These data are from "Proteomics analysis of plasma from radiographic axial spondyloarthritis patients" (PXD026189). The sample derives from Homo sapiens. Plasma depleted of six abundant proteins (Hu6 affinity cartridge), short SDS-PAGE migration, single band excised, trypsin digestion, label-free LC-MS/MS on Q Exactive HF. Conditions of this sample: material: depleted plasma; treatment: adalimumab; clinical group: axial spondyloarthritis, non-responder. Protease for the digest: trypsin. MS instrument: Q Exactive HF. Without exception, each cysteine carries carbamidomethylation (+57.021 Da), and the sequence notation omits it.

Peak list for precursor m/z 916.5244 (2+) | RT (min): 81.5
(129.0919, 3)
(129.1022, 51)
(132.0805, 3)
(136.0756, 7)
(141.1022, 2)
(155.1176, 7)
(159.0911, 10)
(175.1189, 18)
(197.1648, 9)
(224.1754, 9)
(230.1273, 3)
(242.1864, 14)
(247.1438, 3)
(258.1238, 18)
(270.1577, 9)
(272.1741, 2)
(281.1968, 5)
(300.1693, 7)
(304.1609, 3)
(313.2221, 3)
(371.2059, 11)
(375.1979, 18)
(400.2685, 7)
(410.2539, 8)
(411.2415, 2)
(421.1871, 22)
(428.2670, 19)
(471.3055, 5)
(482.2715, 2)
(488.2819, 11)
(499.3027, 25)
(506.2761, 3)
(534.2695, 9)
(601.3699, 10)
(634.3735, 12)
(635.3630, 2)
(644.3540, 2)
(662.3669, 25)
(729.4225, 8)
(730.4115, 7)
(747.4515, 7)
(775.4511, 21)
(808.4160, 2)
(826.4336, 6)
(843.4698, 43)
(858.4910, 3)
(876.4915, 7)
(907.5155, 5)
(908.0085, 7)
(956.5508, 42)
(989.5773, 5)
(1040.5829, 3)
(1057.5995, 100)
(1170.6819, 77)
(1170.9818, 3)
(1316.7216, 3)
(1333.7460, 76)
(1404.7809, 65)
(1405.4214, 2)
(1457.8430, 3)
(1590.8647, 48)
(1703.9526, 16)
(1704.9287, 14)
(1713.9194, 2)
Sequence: KLWAYLTINQLLAER (99%)
Elemental formula: C86H138N22O22 | Precursor error: -0.7 ppm | Explained intensity: 86% | Cleavages seen: 14 of 14 | Source protein: Inter-alpha-trypsin inhibitor heavy chain H2 (ITIH2, P19823) | Protein positions: 582-596 | Order taken from the database: none
Annotated peaks:
mz,ion
136.0756,immonium Y
159.0911,immonium W
175.1189,y1
224.1754,b2-18
230.1273,internal-WA-28
242.1864,b2
258.1238,internal-WA
272.1741,internal-LW-28
300.1693,internal-LW
304.1609,y2
371.2059,internal-LWA
375.1979,y3
400.2685,a3
410.2539,b3-18
411.2415,b3-17
421.1871,internal-WAY
428.2670,b3
471.3055,a4
482.2715,b4-17
488.2819,y4
499.3027,b4
534.2695,internal-LWAY
601.3699,y5
634.3735,a5
644.3540,b5-18
662.3669,b5
729.4225,y6
747.4515,a6
775.4511,b6
826.4336,y7-17
843.4698,y7
858.4910,b7-18
876.4915,b7
907.5155,p-18^2+
908.0085,p-17^2+
956.5508,y8
989.5773,b8
1040.5829,y9-17
1057.5995,y9
1170.6819,y10
1316.7216,y11-17
1333.7460,y11
1404.7809,y12
1457.8430,b12
1590.8647,y13
1703.9526,y14